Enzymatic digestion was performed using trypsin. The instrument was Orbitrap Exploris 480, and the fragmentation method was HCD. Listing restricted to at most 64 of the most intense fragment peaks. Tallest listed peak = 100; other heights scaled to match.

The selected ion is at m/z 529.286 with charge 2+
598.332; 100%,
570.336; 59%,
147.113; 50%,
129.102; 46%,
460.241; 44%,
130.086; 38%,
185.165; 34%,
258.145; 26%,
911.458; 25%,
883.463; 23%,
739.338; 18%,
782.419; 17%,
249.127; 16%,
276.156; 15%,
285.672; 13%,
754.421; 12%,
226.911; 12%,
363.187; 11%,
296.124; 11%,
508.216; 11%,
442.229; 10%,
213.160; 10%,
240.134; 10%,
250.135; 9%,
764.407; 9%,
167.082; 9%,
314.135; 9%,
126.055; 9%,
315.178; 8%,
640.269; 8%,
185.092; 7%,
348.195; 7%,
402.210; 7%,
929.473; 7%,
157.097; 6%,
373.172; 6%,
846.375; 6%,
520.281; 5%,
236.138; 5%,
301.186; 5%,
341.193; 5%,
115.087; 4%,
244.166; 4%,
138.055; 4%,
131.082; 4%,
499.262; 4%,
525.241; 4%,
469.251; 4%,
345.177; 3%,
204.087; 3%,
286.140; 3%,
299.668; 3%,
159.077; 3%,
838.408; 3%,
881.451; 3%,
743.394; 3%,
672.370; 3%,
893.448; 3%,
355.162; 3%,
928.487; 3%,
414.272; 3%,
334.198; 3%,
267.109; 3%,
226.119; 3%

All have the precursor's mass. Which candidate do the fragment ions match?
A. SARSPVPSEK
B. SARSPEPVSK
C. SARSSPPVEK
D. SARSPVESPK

A - SARSPVPSEK. Matching b and y ions: 15 for A, 9 for B, 8 for C and 12 for D.

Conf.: confident
Ion assignments: 598.33 is b6; 570.34 is a6; 147.11 is y1; 129.10 is y1-H2O; 460.24 is y4; 130.09 is y1-NH3; 258.15 is y2-H2O; 911.46 is b9; 883.46 is a9; 782.42 is b8; 276.16 is y2; 754.42 is a8; 363.19 is y3; 296.12 is internal PSE-H2O; 442.23 is y4-H2O; 250.14 is b5 2+; 764.41 is b8-H2O; 167.08 is internal SP-H2O; 314.14 is internal PSE; 315.18 is b3; 185.09 is internal SP; 348.20 is b7 2+; 402.21 is b4; 157.10 is internal SP-CO; 520.28 is parent-H2O 2+; 341.19 is internal RSP; 131.08 is a2; 499.26 is b5; 345.18 is y3-H2O; 299.67 is b6 2+; 159.08 is b2; 743.39 is y7; 893.45 is b9-H2O